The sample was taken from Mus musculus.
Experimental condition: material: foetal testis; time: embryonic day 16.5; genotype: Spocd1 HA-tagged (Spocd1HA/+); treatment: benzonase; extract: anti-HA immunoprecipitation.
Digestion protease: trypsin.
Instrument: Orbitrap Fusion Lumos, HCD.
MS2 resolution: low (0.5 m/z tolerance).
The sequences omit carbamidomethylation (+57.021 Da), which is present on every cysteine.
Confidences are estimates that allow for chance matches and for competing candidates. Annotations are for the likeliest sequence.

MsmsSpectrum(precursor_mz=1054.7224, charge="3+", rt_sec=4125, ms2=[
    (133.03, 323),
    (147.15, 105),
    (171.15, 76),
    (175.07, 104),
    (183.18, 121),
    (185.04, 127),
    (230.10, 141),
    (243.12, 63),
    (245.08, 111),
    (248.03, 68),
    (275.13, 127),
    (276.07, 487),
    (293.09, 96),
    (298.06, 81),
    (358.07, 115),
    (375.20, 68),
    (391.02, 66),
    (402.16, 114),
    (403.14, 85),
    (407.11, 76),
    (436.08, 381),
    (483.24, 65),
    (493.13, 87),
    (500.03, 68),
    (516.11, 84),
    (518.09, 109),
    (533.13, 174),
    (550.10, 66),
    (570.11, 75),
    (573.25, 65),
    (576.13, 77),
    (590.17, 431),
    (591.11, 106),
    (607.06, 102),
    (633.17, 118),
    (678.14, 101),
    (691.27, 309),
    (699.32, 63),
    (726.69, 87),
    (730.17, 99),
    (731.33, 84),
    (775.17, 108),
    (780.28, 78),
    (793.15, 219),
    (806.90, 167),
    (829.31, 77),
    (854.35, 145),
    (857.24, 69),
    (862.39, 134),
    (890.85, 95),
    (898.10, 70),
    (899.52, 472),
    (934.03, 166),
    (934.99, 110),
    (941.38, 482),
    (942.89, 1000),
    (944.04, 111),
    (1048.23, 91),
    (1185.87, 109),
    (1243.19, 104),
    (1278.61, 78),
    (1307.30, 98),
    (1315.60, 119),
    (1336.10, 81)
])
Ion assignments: 175.07 = y1 | 533.13 = y4 | 590.17 = y5 | 691.27 = y6 | 854.35 = y7 | 941.38 = y8 | 726.69 = y12^2+ | 806.90 = y13^2+ | 899.52 = y15^2+ | 942.89 = y16^2+ | 1048.23 = y18^2+ | 1185.87 = y20^2+ | 1243.19 = y21^2+ | 1307.30 = y23^2+ | 276.07 = b2 | 493.13 = b4 | 550.10 = b5 | 607.06 = b6 | 678.14 = b7 | 793.15 = b8 | 516.11 = y4-NH3 | 573.25 = y5-NH3 | 934.03 = y16-H2O^2+ | 775.17 = b8-H2O | 133.03 = a1 | 248.03 = a2 | 436.08 = b3 or y3 | 1315.60 = b24^2+ or y11 | 591.11 = y5 13C
Call: CDCGGGADCDPISGQCHCVDSYTGPTCR - 0.99
Molecular formula: C120H184N40O49S6
Error: -0.2 ppm
Precursor neutral mass: 3161.145 Da
Residues the ladder does not order: C1-D2, C3-G4, C9-D10, P11-I12, G14-Q15, H17-D20, P25-C27